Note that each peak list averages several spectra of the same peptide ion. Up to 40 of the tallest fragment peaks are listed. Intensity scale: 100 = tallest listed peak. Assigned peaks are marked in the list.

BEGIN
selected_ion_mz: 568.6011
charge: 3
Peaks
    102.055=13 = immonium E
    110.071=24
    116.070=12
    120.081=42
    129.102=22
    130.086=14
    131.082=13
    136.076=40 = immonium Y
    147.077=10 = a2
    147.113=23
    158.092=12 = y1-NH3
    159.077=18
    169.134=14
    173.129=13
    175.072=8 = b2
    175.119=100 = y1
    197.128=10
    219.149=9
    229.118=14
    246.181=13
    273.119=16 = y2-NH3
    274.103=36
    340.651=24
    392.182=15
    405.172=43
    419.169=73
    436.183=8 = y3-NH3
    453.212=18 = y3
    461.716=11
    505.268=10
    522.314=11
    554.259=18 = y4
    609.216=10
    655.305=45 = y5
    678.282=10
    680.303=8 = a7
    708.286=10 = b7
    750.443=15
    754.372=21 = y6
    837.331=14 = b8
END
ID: SSLPEGVEIVTTYDR and a potassium ion in place of a proton (+37.956 Da), position not fixed by the fragments
ID confidence: 0.99
Runners-up: none in contention
Protein: Cation efflux system protein CusA (cusA, P38054)
Protein positions: 313-327

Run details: The specimen is from Escherichia coli. Peptides were fragmented with HCD.